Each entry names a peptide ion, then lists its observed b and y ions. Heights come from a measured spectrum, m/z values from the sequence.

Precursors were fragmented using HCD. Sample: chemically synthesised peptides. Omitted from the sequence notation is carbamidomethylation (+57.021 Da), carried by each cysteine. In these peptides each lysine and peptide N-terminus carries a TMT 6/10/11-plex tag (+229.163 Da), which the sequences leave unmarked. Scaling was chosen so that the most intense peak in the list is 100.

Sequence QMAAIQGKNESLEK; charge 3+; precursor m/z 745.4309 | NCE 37
358.229,100.00 <b1>
376.276,98.00 <y1>
489.269,64.99 <b2>
505.318,34.01 <y2>
560.306,64.01 <b3>
618.402,20.00 <y3>
631.344,96.00 <b4>
643.886,18.99 <b8^2+>
653.393,7.00 <y7^2+>
681.903,25.00 <y8^2+>
700.908,12.00 <b9^2+>
705.434,43.99 <y4>
744.428,52.98 <b5>
765.429,26.00 <b10^2+>
802.475,23.00 <y10^2+>
808.945,23.00 <b11^2+>
834.477,18.01 <y5>
837.993,21.00 <y11^2+>
865.487,12.00 <b12^2+>
872.486,33.01 <b6>
873.512,40.99 <y12^2+>
929.508,13.00 <b7>
930.008,23.00 <b13^2+>
939.032,52.98 <y13^2+>
948.520,29.00 <y6>
1362.799,14.00 <y8>
1490.858,6.00 <y9>

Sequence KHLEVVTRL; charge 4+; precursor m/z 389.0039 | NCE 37
242.167,6.00 <b2^3+>
288.203,2.00 <y2>
294.218,28.00 <b1^2+>
322.876,3.00 <b4^3+>
362.747,100.00 <b2^2+>
389.251,22.00 <y3>
419.289,21.00 <b3^2+>
483.810,25.00 <b4^2+>
488.319,26.00 <y4>
533.345,2.00 <b5^2+>
587.388,16.00 <y5>
716.430,7.00 <y6>
724.487,1.00 <b2>

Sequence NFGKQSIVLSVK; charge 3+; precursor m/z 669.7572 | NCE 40
344.213,23.00 <b1>
376.276,100.00 <y1>
444.310,6.00 <y6^2+>
453.284,14.00 <b4^2+>
475.344,20.00 <y2>
491.282,7.00 <b2>
517.313,20.00 <b5^2+>
548.303,5.00 <b3>
560.829,70.02 <b6^2+>
562.376,52.00 <y3>
617.371,48.00 <b7^2+>
666.906,37.01 <b8^2+>
675.460,42.99 <y4>
723.448,18.01 <b9^2+>
758.995,4.00 <y10^2+>
766.964,14.00 <b10^2+>
774.529,29.00 <y5>
832.529,18.99 <y11^2+>
887.613,5.00 <y6>
974.645,11.00 <y7>
1033.620,5.00 <b5>
1120.651,8.00 <b6>

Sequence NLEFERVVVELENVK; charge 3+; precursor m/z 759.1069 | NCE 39
344.213,48.00 <b1>
376.276,100.00 <y1>
457.297,22.00 <b2>
475.344,35.01 <y2>
509.780,47.00 <b6^2+>
559.314,10.00 <b7^2+>
586.340,52.00 <b3>
589.387,56.01 <y3>
608.848,18.99 <b8^2+>
658.382,18.99 <b9^2+>
707.435,28.00 <y10^2+>
718.430,38.99 <y4>
722.904,60.01 <b10^2+>
733.408,24.00 <b4>
771.956,6.00 <y11^2+>
779.446,18.99 <b11^2+>
831.514,33.01 <y5>
843.967,33.01 <b12^2+>
845.490,23.00 <y12^2+>
862.451,13.00 <b5>
900.988,37.01 <b13^2+>
910.012,10.00 <y13^2+>
950.523,10.00 <b14^2+>
960.556,22.00 <y6>
966.554,9.00 <y14^2+>
1059.625,77.00 <y7>
1158.693,6.00 <y8>
1257.762,6.00 <y9>
1444.800,4.00 <b10>

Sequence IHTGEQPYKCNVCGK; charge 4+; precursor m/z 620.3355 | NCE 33
240.660,5.00 <b2^2+>
291.184,8.00 <b3^2+>
297.168,10.00 <y3^2+>
319.695,11.00 <b4^2+>
343.254,9.00 <b1>
346.702,2.00 <y4^2+>
376.276,6.00 <y1>
384.216,42.99 <b5^2+>
433.297,37.01 <y2>
448.245,100.00 <b6^2+>
480.313,24.00 <b2>
496.269,8.00 <y8^3+>
496.772,9.00 <b7^2+>
504.957,7.00 <b9^3+>
528.619,24.00 <y9^3+>
558.301,4.00 <b10^3+>
578.303,2.00 <b8^2+>
581.361,5.00 <b3>
593.328,66.99 <y3>
596.315,12.00 <b11^3+>
629.338,9.00 <b12^3+>
638.382,5.00 <b4>
662.367,18.01 <y7^2+>
692.396,10.00 <y4>
743.899,13.00 <y8^2+>
756.932,4.00 <b9^2+>
767.425,24.00 <b5>
792.426,99.02 <y9^2+>
806.439,4.00 <y5>
836.948,1.00 <b10^2+>
856.455,4.00 <y10^2+>
893.969,4.00 <b11^2+>
895.484,18.99 <b6>
920.976,2.00 <y11^2+>
943.503,3.00 <b12^2+>
949.487,2.00 <y12^2+>
966.470,4.00 <y6>
992.536,2.00 <b7>

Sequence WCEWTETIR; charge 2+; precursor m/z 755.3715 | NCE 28
175.119,100.00 <y1>
288.203,13.13 <y2>
389.251,64.65 <y3>
416.250,55.57 <b1>
518.293,6.06 <y4>
576.280,15.15 <b2>
619.341,11.11 <y5>
705.323,46.46 <b3>
805.420,38.38 <y6>
891.402,18.18 <b4>
934.463,9.09 <y7>
992.450,11.11 <b5>
1094.494,35.35 <y8>
1121.492,25.24 <b6>
1222.540,17.18 <b7>
1335.624,11.11 <b8>

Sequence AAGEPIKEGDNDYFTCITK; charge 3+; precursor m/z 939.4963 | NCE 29
301.207,26.00 <b1>
372.244,24.00 <b2>
376.276,95.02 <y1>
429.266,11.00 <b3>
477.323,39.99 <y2>
558.308,50.98 <b4>
563.355,14.00 <b7^2+>
590.407,16.00 <y3>
627.877,24.00 <b8^2+>
713.901,79.00 <b10^2+>
750.438,28.00 <y4>
770.922,8.00 <b11^2+>
828.436,100.00 <b12^2+>
851.486,31.01 <y5>
909.967,20.00 <b13^2+>
983.502,28.00 <b14^2+>
998.554,18.99 <y6>
1025.022,10.00 <y13^2+>
1114.041,14.00 <b16^2+>
1130.090,30.00 <y15^2+>
1161.618,36.01 <y7>
1170.583,10.00 <b17^2+>
1258.641,17.00 <y18^2+>
1276.645,15.00 <y8>
1390.687,28.00 <y9>
1562.736,14.00 <y11>
1655.864,9.00 <b12>

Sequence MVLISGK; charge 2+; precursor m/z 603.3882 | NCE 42
361.211,100.00 <b1>
376.276,17.00 <y1>
433.297,30.00 <y2>
460.279,83.01 <b2>
520.329,62.01 <y3>
573.363,68.99 <b3>
633.413,34.01 <y4>
686.447,24.00 <b4>
746.497,23.00 <y5>
773.479,8.00 <b5>
845.566,15.00 <y6>

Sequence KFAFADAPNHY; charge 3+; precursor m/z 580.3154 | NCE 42
182.081,1.00 <y1>
294.218,5.00 <b1^2+>
319.140,13.00 <y2>
367.752,7.00 <b2^2+>
403.270,17.00 <b3^2+>
476.805,15.00 <b4^2+>
512.323,9.00 <b5^2+>
530.236,1.00 <y4>
569.837,100.00 <b6^2+>
587.428,4.00 <b1>
601.273,1.00 <y5>
605.355,15.00 <b7^2+>
653.882,2.00 <b8^2+>
710.903,1.00 <b9^2+>
734.497,1.00 <b2>
805.534,2.00 <b3>
952.602,1.00 <b4>
1138.666,6.00 <b6>
1209.703,1.00 <b7>

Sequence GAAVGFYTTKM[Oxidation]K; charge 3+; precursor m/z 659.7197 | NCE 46
120.081,31.01 <Imm-F>
287.192,40.99 <b1>
358.229,77.00 <b2>
376.276,47.00 <y1>
429.266,100.00 <b3>
528.334,60.99 <b4>
585.356,71.00 <b5>
727.924,4.00 <b10^2+>
732.424,45.00 <b6>
895.488,31.01 <b7>
996.535,12.00 <b8>
1097.583,8.00 <b9>
1601.876,6.00 <b11>

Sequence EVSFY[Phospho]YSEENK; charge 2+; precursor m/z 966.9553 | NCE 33
359.213,100.00 <b1>
376.276,35.01 <y1>
458.281,79.00 <b2>
490.319,37.01 <y2>
545.313,33.01 <b3>
619.361,24.00 <y3>
692.382,17.00 <b4>
748.404,9.00 <y4>
835.436,16.00 <y5>
935.411,13.00 <b5>
998.499,13.00 <y6>
1098.475,5.00 <b6>
1185.507,1.00 <b7>
1241.529,5.00 <y7>
1314.549,3.00 <b8>
1388.597,4.00 <y8>
1443.592,2.00 <b9>
1475.629,8.00 <y9>
1557.635,2.00 <b10>
1574.698,2.00 <y10>

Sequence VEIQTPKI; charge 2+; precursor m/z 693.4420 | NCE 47
329.239,48.00 <b1>
458.281,100.00 <b2>
489.360,8.00 <y2>
571.365,25.00 <b3>
586.413,47.00 <y3>
687.460,7.00 <y4>
699.424,23.00 <b4>
800.472,5.00 <b5>
815.519,2.00 <y5>

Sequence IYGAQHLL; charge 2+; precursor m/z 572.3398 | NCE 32
245.186,6.00 <y2>
343.254,5.00 <b1>
382.245,9.00 <y3>
450.250,83.01 <b6^2+>
506.318,3.00 <b2>
506.793,21.00 <b7^2+>
634.376,21.00 <b4>
762.435,100.00 <b5>
899.494,6.00 <b6>

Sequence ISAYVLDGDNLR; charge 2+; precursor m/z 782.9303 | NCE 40
175.119,79.98 <y1>
288.203,16.00 <y2>
343.254,48.00 <b1>
402.246,100.00 <y3>
430.286,37.01 <b2>
501.323,38.99 <b3>
517.273,2.00 <y4>
574.294,89.99 <y5>
664.387,43.99 <b4>
689.321,5.00 <y6>
763.455,24.00 <b5>
802.405,4.00 <y7>
876.539,4.00 <b6>
901.474,4.00 <y8>
991.566,8.00 <b7>
1064.537,4.00 <y9>
1135.574,3.00 <y10>
1163.615,3.00 <b9>
1222.606,8.00 <y11>